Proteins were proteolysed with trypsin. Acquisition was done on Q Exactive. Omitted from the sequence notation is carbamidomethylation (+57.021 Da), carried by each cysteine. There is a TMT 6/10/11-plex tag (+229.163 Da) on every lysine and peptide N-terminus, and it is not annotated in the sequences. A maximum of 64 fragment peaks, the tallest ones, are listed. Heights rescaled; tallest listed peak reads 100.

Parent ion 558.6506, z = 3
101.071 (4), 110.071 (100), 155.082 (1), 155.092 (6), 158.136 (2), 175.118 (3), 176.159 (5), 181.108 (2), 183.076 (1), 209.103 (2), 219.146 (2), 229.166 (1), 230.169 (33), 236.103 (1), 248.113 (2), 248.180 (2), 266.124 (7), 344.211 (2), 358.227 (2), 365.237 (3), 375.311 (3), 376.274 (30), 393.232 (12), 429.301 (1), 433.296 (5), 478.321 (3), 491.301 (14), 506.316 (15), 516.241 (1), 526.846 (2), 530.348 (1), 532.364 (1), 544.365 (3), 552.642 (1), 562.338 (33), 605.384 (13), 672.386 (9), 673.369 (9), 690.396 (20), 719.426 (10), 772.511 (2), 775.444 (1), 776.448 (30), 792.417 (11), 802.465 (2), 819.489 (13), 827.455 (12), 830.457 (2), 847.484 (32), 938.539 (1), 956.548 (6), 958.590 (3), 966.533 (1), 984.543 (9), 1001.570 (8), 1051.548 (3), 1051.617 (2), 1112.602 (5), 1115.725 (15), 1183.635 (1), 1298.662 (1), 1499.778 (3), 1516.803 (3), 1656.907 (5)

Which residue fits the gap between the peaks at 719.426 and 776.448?
The match is glycine (G): gap 57.022, residue mass 57.021.

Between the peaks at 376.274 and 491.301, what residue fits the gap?
Difference 115.027, in line with aspartate (D) (residue mass 115.027).

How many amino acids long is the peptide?
A total of 11 residues.

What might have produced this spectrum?
YIVNGAHQADK 99%

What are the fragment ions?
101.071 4 imm(Q)
110.071 100 imm(H)
155.082 1 none
155.092 6 none
158.136 2 none
175.118 3 none
176.159 5 none
181.108 2 internal-AH-CO
183.076 1 none
209.103 2 internal-AH
219.146 2 none
229.166 1 none
230.169 33 cleaved tag
236.103 1 none
248.113 2 none
248.180 2 none
266.124 7 internal-HQ
344.211 2 none
358.227 2 none
365.237 3 a(1)
375.311 3 none
376.274 30 y(1)
393.232 12 b(1)
429.301 1 none
433.296 5 none
478.321 3 a(2)
491.301 14 y(2)
506.316 15 b(2)
516.241 1 none
526.846 2 none
530.348 1 none
532.364 1 none
544.365 3 none
552.642 1 precursor-H2O(3+)
562.338 33 y(3)
605.384 13 b(3)
672.386 9 y(4)-H2O
673.369 9 y(4)-NH3
690.396 20 y(4)
719.426 10 b(4)
772.511 2 none
775.444 1 none
776.448 30 b(5)
792.417 11 none
802.465 2 none
819.489 13 a(6)
827.455 12 y(5)
830.457 2 b(6)-NH3
847.484 32 b(6)
938.539 1 none
956.548 6 a(7)
958.590 3 none
966.533 1 b(7)-H2O
984.543 9 b(7)
1001.570 8 none
1051.548 3 y(8)-H2O
1051.617 2 none
1112.602 5 b(8)
1115.725 15 none
1183.635 1 b(9)
1298.662 1 b(10)
1499.778 3 none
1516.803 3 none
1656.907 5 none